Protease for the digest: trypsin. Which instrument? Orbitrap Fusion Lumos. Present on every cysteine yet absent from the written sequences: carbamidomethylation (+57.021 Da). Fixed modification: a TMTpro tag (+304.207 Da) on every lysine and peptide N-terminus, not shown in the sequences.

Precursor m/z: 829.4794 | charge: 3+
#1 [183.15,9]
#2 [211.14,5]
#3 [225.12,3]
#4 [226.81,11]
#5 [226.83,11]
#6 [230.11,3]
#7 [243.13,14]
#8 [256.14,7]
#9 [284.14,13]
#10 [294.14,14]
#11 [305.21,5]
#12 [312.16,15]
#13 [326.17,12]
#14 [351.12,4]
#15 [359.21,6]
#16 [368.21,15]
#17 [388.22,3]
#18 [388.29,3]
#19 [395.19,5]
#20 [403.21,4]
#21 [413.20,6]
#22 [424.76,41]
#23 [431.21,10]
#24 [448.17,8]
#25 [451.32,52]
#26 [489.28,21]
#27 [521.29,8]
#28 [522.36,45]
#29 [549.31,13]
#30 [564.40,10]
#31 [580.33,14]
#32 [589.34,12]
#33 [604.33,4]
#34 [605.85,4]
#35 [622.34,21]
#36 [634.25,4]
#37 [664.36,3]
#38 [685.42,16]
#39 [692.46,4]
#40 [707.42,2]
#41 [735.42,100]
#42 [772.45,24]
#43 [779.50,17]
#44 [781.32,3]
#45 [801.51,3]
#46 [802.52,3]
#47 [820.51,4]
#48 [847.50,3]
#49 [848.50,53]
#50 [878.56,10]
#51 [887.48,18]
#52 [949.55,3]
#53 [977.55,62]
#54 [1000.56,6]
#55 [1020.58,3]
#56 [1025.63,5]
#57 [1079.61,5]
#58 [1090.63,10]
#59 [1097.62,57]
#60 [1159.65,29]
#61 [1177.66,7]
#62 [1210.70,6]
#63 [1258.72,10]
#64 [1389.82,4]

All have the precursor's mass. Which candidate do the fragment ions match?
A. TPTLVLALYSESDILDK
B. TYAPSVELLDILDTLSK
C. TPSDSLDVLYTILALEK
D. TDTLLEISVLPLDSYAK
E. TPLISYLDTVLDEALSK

Answer: D
Matches (b and y ions) = 1 for A, 1 for B, 1 for C, 18 for D and 2 for E.

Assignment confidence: almost certain
Labelled peaks: 183.15: internal LP-28, 211.14: internal LP, 225.12: internal LE-18, 243.13: internal LE, 305.21: whole tag, 326.17: internal PLD, 413.20: internal PLDS, 451.32: y1, 521.29: b2, 522.36: y2, 549.31: y7^2, 604.33: b3-18, 605.85: y8^2, 622.34: b3, 685.42: y3, 707.42: a4, 735.42: b4, 772.45: y4, 820.51: a5, 848.50: b5, 887.48: y5, 949.55: a6, 977.55: b6, 1000.56: y6, 1079.61: y7-18, 1090.63: b7, 1097.62: y7, 1159.65: b8-18, 1177.66: b8, 1210.70: y8, 1258.72: b9-18, 1389.82: b10